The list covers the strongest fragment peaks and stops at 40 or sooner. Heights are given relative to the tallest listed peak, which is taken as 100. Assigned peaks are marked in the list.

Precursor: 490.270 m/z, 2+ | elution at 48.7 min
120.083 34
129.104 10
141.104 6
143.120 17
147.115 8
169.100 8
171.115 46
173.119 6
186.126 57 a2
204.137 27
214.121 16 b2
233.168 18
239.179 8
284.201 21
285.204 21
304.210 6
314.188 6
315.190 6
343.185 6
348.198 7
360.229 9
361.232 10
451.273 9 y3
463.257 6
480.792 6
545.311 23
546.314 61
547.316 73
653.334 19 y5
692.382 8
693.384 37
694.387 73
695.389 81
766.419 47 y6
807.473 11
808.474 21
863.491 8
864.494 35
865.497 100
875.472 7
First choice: NVLSDLYR - 0.90
Formula: C43H70N12O14 | Matched intensity: 15% | Protein: Adaptor protein MecA (C122C_2005, A0A9Q3XSN9) | Position in protein: 164-171 | Observed mass: 978.525 Da

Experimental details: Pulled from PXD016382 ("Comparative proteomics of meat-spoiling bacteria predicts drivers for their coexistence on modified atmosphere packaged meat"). Sample conditions: material: bacterial cells; medium: meat simulation medium; time: exponential growth phase. Peptides were produced with trypsin as the protease. Mass spectrometer: Q Exactive HF-X. Fragmentation method: HCD.